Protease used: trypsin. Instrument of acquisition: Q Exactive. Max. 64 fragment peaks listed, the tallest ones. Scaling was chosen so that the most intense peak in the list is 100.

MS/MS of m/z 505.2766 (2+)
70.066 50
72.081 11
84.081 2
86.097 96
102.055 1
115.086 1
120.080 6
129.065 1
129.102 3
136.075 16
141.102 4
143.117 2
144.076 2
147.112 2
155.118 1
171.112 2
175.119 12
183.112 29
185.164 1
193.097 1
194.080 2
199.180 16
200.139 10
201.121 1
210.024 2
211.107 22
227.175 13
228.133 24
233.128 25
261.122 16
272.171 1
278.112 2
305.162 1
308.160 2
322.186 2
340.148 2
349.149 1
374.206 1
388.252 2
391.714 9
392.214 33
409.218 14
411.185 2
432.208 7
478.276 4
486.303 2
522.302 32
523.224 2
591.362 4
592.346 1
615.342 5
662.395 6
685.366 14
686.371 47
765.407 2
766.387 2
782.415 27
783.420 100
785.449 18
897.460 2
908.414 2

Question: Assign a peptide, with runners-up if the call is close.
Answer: {"LNPYLSFR": "99%"}

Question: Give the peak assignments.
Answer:
ion	m/z
L/I immonium	86.097
P immonium	70.066
y4	522.302
LS-H2O internal	183.112
y6	782.415
PY-CO internal	233.128
b2	228.133
b2-NH3	211.107
PY internal	261.122
Y immonium	136.075
y3	409.218
y5	685.366
y1	175.119
a2	200.139
y6++	391.714
F immonium	120.080
y2	322.186
b3-NH3	308.160
y2-NH3	305.162
LS internal	201.121
PYL internal	374.206

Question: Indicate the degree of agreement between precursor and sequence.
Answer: The theoretical m/z is 505.2769, which gives an error of -0.6 ppm.